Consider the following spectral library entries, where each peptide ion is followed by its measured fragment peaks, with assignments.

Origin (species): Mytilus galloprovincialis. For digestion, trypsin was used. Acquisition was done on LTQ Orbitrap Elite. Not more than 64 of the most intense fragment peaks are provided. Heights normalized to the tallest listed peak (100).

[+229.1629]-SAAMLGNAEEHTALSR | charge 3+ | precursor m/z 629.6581
- 104.053 (7) [imm M];
- 110.071 (48) [imm H];
- 120.081 (5);
- 166.060 (5);
- 173.150 (5);
- 175.119 (11) [y(1)+];
- 186.153 (5);
- 230.170 (66) [intact tag];
- 245.125 (6) [y(2)-NH3+];
- 248.181 (6);
- 251.247 (100);
- 253.241 (95);
- 253.255 (10);
- 255.261 (83);
- 257.255 (76);
- 261.269 (85);
- 262.151 (8) [y(2)+];
- 285.156 (6) [int. LGN];
- 315.259 (6);
- 317.202 (6) [b(1)+];
- 376.276 (18);
- 388.239 (10) [b(2)+];
- 429.090 (5);
- 431.282 (6) [a(3)+];
- 446.272 (12) [y(4)+];
- 451.930 (5);
- 459.277 (49) [b(3)+];
- 467.185 (5) [int. AEEH];
- 496.668 (5);
- 505.318 (7);
- 547.320 (27) [y(5)+];
- 562.325 (5) [a(4)+];
- 590.317 (83) [b(4)+];
- 666.368 (5) [y(6)-H2O+];
- 671.448 (5);
- 684.380 (24) [y(6)+];
- 703.401 (16) [b(5)+];
- 717.397 (5);
- 760.422 (33) [b(6)+];
- 762.418 (7);
- 813.422 (20) [y(7)+];
- 828.575 (5);
- 874.462 (19) [b(7)+];
- 876.465 (15);
- 919.714 (6);
- 942.462 (17) [y(8)+];
- 947.498 (9);
- 1060.586 (5);
- 1124.542 (6);
- 1167.537 (5) [y(11)-NH3+];
- 1182.221 (6);
- 1184.564 (13) [y(11)+];
- 1226.727 (5);
- 1319.624 (5);
- 1328.755 (5);
- 1392.379 (5);
- 1406.064 (5);
- 1424.418 (5);
- 1458.890 (5);
- 1516.879 (6);
- 1538.153 (7);
- 1579.900 (8);
- 1673.664 (6);
- 2478.243 (13)
Match confidence: 99%

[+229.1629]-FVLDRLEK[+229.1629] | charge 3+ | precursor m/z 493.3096
- 112.087 (5) [imm R-NH3];
- 115.087 (3);
- 120.081 (7) [imm F];
- 132.141 (2);
- 186.153 (3);
- 188.160 (4);
- 219.150 (2);
- 225.171 (2);
- 230.170 (47) [intact tag];
- 251.247 (100);
- 253.242 (81);
- 253.254 (8);
- 255.109 (3);
- 255.249 (5);
- 255.261 (78);
- 257.255 (62);
- 259.262 (7);
- 259.275 (37);
- 261.269 (93);
- 349.243 (5) [a(1)+];
- 349.305 (3);
- 368.193 (4);
- 376.276 (18) [y(1)+];
- 377.238 (21) [b(1)+];
- 389.242 (3);
- 448.311 (6) [a(2)+];
- 476.307 (30) [b(2)+];
- 487.309 (5) [b(6)++];
- 505.319 (27) [y(2)+];
- 589.392 (13) [b(3)+];
- 617.380 (4);
- 618.404 (22) [y(3)+];
- 620.388 (3);
- 628.385 (2);
- 661.900 (3);
- 704.419 (27) [b(4)+];
- 721.445 (9);
- 757.475 (4) [y(4)-NH3+];
- 815.497 (4);
- 818.496 (3);
- 843.492 (18) [b(5)-NH3+];
- 872.506 (10) [y(5)-NH3+];
- 943.550 (3);
- 945.545 (3);
- 963.531 (8);
- 965.538 (3);
- 966.543 (8);
- 985.591 (7) [y(6)-NH3+];
- 986.582 (3);
- 1084.657 (2);
- 1091.619 (8);
- 1093.623 (5);
- 1144.629 (3);
- 1146.630 (6);
- 1148.641 (3);
- 1150.651 (6);
- 1161.662 (20);
- 1163.666 (24);
- 1165.665 (20);
- 1167.682 (19);
- 1169.678 (30);
- 1196.649 (2);
- 1320.789 (17);
- 1323.793 (5)
Match confidence: 99%

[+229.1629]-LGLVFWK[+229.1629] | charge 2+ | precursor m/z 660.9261
- 110.072 (14);
- 120.081 (18) [imm F];
- 144.253 (6);
- 182.699 (6);
- 226.374 (6);
- 230.170 (74) [intact tag];
- 243.453 (7);
- 251.248 (100);
- 255.261 (68);
- 257.255 (71);
- 261.269 (78);
- 280.168 (6);
- 285.726 (6);
- 286.648 (6);
- 288.799 (6);
- 313.784 (7);
- 315.260 (10) [a(1)+];
- 322.086 (6);
- 340.339 (6);
- 343.255 (12) [b(1)+];
- 369.124 (6);
- 376.278 (11) [y(1)+];
- 400.277 (16) [b(2)+];
- 427.171 (7);
- 435.812 (7);
- 459.583 (7);
- 480.688 (7);
- 485.367 (13) [a(3)+];
- 499.761 (10);
- 513.360 (32) [b(3)+];
- 520.068 (9);
- 537.297 (7);
- 562.104 (10);
- 562.356 (11) [y(2)+];
- 571.561 (10);
- 592.284 (7);
- 594.883 (8);
- 606.360 (17);
- 612.432 (26) [b(4)+];
- 664.616 (11);
- 676.956 (8);
- 688.303 (9);
- 709.424 (22) [y(3)+];
- 729.877 (9);
- 759.499 (20) [b(5)+];
- 764.855 (11);
- 771.314 (10);
- 791.969 (8);
- 796.634 (9);
- 807.805 (10);
- 808.489 (18) [y(4)+];
- 827.653 (10);
- 835.873 (9);
- 849.003 (10);
- 860.311 (8);
- 930.009 (9);
- 998.443 (18);
- 1146.080 (18);
- 1165.729 (32);
- 1165.938 (11);
- 1200.123 (14);
- 1304.154 (11);
- 1317.326 (12);
- 1330.089 (12)
Match confidence: 99%